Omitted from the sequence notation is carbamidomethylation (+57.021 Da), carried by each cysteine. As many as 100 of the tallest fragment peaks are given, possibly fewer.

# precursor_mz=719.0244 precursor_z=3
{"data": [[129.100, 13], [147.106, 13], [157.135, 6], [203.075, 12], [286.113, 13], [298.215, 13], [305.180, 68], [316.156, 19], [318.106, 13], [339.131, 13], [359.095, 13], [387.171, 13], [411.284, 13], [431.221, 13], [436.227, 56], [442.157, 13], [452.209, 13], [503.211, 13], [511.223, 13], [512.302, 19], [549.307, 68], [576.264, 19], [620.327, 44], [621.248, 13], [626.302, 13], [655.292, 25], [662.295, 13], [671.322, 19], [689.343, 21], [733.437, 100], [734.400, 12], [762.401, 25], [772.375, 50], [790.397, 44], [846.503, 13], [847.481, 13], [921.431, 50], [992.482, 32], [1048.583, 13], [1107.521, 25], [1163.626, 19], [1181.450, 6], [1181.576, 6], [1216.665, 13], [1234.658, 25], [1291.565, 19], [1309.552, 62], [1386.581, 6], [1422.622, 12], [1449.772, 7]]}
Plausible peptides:
  KADCTITMADSDLLALMTGK [almost certain]
Modifications: only the fixed ones | Molecular formula: C89H155N23O32S3 | Mass error: +6.6 ppm | Matched intensity: 77% | Bonds covered: 12 of 19 | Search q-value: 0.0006 | Observed mass: 2154.051 Da
Assignments: 305.18: y3; 436.23: y4; 549.31: y5; 620.33: y6; 733.44: y7; 846.50: y8; 1048.58: y10; 1163.63: y11; 1234.66: y12; 576.26: b5; 689.34: b6; 790.40: b7; 921.43: b8; 992.48: b9; 1107.52: b10; 1309.55: b12; 655.29: b12++; 1422.62: b13; 1216.67: y12-H2O; 1449.77: y14-NH3; 671.32: b6-H2O; 772.38: b7-H2O; 387.17: b7-NH3++; 452.21: b8-H2O++; 1291.57: b12-H2O; 762.40: a7; 298.22: int LLA; 316.16: int SDL

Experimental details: The sample was digested using trypsin.